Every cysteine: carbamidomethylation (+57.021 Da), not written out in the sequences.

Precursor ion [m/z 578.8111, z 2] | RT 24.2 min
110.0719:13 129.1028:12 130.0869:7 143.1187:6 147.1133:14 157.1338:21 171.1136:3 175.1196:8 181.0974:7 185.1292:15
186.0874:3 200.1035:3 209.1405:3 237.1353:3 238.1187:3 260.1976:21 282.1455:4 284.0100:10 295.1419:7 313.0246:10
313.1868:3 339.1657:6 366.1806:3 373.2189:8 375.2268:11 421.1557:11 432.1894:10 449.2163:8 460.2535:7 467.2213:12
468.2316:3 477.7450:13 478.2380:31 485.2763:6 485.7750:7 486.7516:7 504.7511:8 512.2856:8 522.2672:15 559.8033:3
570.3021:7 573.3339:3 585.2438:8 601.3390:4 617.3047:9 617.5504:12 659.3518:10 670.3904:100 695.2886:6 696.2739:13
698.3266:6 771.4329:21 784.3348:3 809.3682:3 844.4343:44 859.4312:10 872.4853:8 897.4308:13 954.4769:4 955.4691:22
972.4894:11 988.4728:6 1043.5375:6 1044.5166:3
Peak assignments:
y1 +K	147.1133
y2 +L	260.1976
y3 +D	375.2268
y4 +H	512.2856
y5 +F	659.3518
y7 +GQ	844.4343
y8 +Q	972.4894
y8^2	486.7516
y9 +A	1043.5375
y9^2	522.2672
b2 +LA	185.1292
b3 +Q	313.1868
b8	897.4308
b8^2	449.2163
y1-H2O	129.1028
y1-NH3	130.0869
y8-H2O	954.4769
y8-NH3	955.4691
y8-H2O^2	477.7450
y8-NH3^2	478.2380
a2	157.1338
prec-NH3^2	570.3021
QG internal	186.0874
AQ internal	200.1035
HDL internal	366.1806
imm H	110.0719
Possible peptides:
1. LAQGQFHDLK [confident]
Modifications: none | Formula: C52H81N15O15 | Calculated mass: 1155.6037 Da | Error: +3.4 ppm | Order not shown by the fragments: G4-Q5

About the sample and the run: Sample organism: Homo sapiens. Fragmentation by HCD.